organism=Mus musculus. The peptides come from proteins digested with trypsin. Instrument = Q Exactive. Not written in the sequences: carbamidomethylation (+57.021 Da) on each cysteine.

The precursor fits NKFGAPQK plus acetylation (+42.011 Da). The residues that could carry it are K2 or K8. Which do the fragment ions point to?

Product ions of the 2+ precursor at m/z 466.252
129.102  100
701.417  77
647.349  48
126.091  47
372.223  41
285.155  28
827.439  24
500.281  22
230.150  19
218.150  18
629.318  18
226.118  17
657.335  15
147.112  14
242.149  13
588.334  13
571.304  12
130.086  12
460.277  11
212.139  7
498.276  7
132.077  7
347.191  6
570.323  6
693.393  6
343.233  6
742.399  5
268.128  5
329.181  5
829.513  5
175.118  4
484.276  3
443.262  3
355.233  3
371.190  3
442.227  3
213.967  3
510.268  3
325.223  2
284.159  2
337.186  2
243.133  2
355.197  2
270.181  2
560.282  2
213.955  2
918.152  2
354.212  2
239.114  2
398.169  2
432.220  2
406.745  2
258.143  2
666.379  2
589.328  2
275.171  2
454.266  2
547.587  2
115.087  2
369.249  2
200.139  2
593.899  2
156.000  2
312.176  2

The modification is located at K2, i.e. NK[Acetyl]FGAPQK. Agreement with b2 at 285.155, y3 at 372.223 and y6 at 647.349 is found for K2 but not for K8.

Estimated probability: 0.98
Annotated peaks: 126.091 [immonium K(ac)-NH3]; 129.102 [y1-H2O]; 130.086 [y1-NH3]; 147.112 [y1]; 226.118 [internal GAP]; 258.143 [y2-NH3]; 268.128 [b2-NH3]; 275.171 [y2]; 285.155 [b2]; 354.212 [y3-H2O]; 355.197 [y3-NH3]; 372.223 [y3]; 432.220 [b3]; 443.262 [y4]; 500.281 [y5]; 560.282 [b5]; 647.349 [y6]; 657.335 [b6]
Looks chimeric with: TKIQLEAK (2+, m/z 465.78): 218.150 [y2]; 230.150 [b2]; 343.233 [b3]; 347.191 [y3]; 460.277 [y4]; 588.334 [y5]; 701.417 [y6]; 829.513 [y7]